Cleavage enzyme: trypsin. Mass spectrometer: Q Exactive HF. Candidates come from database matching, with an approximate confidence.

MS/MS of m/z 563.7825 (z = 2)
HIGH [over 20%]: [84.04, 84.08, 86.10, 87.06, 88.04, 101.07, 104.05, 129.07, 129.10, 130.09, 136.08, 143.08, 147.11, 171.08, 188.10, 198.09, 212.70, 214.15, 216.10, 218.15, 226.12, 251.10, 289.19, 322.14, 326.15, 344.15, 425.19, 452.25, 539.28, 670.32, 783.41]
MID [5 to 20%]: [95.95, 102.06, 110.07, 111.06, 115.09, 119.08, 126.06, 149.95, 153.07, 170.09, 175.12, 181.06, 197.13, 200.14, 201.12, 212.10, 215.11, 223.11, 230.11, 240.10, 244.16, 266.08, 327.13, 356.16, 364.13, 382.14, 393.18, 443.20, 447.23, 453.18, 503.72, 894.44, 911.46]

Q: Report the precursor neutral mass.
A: 1125.550 Da, calculated as (m/z − 1.00728) × 2.

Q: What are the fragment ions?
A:
* 84.04 = imm Q-17
* 84.08 = imm K-17
* 86.10 = imm L/I
* 87.06 = a1
* 101.07 = imm Q
* 104.05 = imm M
* 115.09 = internal AA-28
* 129.10 = y1-18
* 130.09 = y1-17
* 136.08 = imm Y
* 143.08 = internal AA
* 147.11 = y1
* 188.10 = a2
* 198.09 = b2-18
* 200.14 = y2-18
* 201.12 = y2-17
* 212.10 = internal TQ-18
* 216.10 = b2
* 218.15 = y2
* 223.11 = internal SY-28
* 230.11 = internal TQ
* 251.10 = internal SY
* 289.19 = y3
* 322.14 = internal SYA
* 326.15 = b3-18
* 327.13 = b3-17
* 344.15 = b3
* 364.13 = internal MSY-18
* 382.14 = internal MSY
* 393.18 = internal SYAA
* 447.23 = y8-18^2+
* 452.25 = y4
* 453.18 = internal MSYA
* 539.28 = y5
* 670.32 = y6
* 783.41 = y7
* 894.44 = y8-17
* 911.46 = y8

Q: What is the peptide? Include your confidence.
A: NTQIMSYAAK
Confidence in the match: 0.99

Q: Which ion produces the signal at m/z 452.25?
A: m/z 452.25: y4, the last 4 residues (YAAK), charge 1+.

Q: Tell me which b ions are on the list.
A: b2 and b3.